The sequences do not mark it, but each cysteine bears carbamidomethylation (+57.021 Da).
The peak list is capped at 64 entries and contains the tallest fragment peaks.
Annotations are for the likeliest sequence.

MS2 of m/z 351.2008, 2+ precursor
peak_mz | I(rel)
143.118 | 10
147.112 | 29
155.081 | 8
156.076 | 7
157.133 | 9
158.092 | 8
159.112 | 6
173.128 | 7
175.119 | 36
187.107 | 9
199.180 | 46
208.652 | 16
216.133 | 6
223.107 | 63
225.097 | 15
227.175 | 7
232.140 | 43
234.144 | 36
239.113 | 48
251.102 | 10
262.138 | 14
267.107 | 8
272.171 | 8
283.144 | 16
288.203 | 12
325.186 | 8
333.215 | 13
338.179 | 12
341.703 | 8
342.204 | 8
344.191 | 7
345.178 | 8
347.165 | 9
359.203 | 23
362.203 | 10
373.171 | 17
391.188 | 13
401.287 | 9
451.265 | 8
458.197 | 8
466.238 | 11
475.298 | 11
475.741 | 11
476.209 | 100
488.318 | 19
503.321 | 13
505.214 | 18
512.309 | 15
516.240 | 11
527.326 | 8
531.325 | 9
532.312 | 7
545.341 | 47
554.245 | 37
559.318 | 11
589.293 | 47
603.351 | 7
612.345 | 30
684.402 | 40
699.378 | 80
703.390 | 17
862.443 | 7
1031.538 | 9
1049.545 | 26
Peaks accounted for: [(175.119, "y_1 +R"), (272.171, "y_2 +P"), (359.203, "y_3 +S"), (559.318, "y_5 +LS"), (158.092, "y_1-NH3"), (612.345, "y_6-H2O"), (325.186, "b_4-H2O")]
Leading candidate: AALSSPR
Probability correct: 90%
Modified residues: none; Formula: C29H52N10O10; Bonds covered: 4 of 6; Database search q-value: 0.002; From protein: Integrator complex subunit 3 (INTS3, Q68E01); Protein's organism: Homo sapiens

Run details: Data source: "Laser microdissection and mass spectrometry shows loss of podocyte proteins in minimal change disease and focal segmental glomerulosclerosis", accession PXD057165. In terms of species, the sample is from Homo sapiens. Sample conditions: material: kidney glomeruli (laser-microdissected, FFPE biopsy); clinical group: membranous nephropathy. The protein sample was treated with trypsin for digestion. Instrument | Q Exactive.